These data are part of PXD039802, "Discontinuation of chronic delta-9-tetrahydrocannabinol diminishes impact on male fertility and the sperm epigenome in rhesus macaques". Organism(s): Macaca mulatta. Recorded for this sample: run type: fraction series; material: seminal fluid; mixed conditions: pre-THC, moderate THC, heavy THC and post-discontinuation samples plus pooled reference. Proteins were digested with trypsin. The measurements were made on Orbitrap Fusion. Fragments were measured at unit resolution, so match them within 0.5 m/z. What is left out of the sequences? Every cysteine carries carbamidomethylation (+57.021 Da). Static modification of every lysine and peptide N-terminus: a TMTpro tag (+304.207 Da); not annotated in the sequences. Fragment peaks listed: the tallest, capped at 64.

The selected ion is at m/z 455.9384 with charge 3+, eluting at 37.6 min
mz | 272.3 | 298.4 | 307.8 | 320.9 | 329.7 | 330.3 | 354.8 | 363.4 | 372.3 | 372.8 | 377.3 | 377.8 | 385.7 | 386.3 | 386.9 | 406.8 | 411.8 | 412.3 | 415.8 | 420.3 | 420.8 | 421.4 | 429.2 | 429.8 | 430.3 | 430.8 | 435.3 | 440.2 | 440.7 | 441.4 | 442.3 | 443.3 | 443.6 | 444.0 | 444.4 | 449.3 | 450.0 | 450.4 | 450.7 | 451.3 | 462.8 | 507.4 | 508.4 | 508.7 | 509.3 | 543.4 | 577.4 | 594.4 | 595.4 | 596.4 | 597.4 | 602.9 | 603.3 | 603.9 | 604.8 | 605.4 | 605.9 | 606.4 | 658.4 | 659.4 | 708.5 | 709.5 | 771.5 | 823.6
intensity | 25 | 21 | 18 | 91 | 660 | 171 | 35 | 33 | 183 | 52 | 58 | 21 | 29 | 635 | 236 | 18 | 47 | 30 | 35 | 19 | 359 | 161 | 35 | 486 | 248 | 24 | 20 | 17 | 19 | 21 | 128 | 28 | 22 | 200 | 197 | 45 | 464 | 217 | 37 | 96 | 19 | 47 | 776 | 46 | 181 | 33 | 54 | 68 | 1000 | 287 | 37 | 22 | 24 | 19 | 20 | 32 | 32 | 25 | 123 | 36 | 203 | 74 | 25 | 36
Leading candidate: HTDLSGK
Confidence: almost certain
Next best: n/a
Modifications: only the fixed ones | Molecular formula: C47[13C]14H102N12[15N]4O18 | Theoretical neutral mass: 1364.7909 Da | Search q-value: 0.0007 | Source protein: Pentraxin family member (APCS, F7H1V9) | Protein positions: 20-26 | Protein's organism: Macaca mulatta | Cleavage: one end was not made by the enzyme
Fragment ions:
451.3  y1 +K
508.4  y2 +G
595.4  y3 +S
708.5  y4 +L
354.8  y4++
823.6  y5 +D
412.3  y5++
442.3  b1 +H
543.4  b2 +T
658.4  b3 +D
329.7  b3++
771.5  b4 +L
386.3  b4++
429.8  b5++ +S
577.4  y3-H2O
420.8  b5-H2O++
450.0  prec-H2O+++
443.3  b1 isotope
596.4  y3 isotope
659.4  b3 isotope
709.5  y4 isotope